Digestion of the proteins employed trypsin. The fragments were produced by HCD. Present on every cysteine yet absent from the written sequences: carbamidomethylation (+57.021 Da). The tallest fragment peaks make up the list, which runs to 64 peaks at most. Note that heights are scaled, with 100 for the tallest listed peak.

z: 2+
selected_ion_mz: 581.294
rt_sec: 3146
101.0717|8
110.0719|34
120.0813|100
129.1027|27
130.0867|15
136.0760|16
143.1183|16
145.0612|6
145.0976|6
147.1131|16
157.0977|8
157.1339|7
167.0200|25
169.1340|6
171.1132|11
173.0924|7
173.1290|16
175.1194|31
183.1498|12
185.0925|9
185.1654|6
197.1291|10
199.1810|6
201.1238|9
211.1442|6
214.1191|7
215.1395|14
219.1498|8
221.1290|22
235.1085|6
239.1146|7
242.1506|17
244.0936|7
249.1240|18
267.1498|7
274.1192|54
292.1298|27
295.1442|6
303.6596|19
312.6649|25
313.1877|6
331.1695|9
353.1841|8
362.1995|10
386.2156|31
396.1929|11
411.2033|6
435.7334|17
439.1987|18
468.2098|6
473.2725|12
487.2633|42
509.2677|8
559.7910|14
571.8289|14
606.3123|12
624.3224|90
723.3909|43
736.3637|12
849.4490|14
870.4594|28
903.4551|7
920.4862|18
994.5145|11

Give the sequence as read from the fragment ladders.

Precursor m/z 581.294 at 2+ works out to 1160.573 Da neutral mass.

y ions read from the C-terminal end; the starting point is water plus a proton (19.018):
y1 175.1194: +156.1016 = R
y3 386.2156: +211.0962 = a gap, perhaps N + P
y4 487.2633: +101.0477 = T
y5 624.3224: +137.0591 = H
y6 723.3909: +99.0685 = V
y7 870.4594: +147.0685 = F
From the last y ion up to MH+: 291.12 = a gap, perhaps Q + Y

For the b series, read from the N-terminus and start from a proton (1.007):
b 145.0612: +144.0539 = a gap, perhaps G + S
b 292.1298: +147.0686 = F
b 439.1987: +147.0689 = F

The steps fix (144.0539 Da)FFVHT(211.0962 Da)R, where a mass stands for residues that they leave open.

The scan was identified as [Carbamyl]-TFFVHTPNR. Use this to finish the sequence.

144.0539: [Carbamyl]-T, 144.053 by calculation
211.0962: PN, 211.096 by calculation
Peptide mass: 1160.573 Da (calculated).

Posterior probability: 99%
Ion assignments: 175.1194 -> y1 +R, 386.2156 -> y3 +PN, 487.2633 -> y4 +T, 624.3224 -> y5 +H, 312.6649 -> y5(2+), 723.3909 -> y6 +V, 362.1995 -> y6(2+), 870.4594 -> y7 +F, 435.7334 -> y7(2+), 509.2677 -> y8(2+) +F, 145.0612 -> b1 +[Carbamyl]-T, 292.1298 -> b2 +F, 439.1987 -> b3 +F, 606.3123 -> y5-H2O, 303.6596 -> y5-H2O(2+), 274.1192 -> b2-H2O, 411.2033 -> a3, 239.1146 -> int(HT), 267.1498 -> int(FF-CO), 295.1442 -> int(FF), 110.0719 -> imm(H), 120.0813 -> imm(F)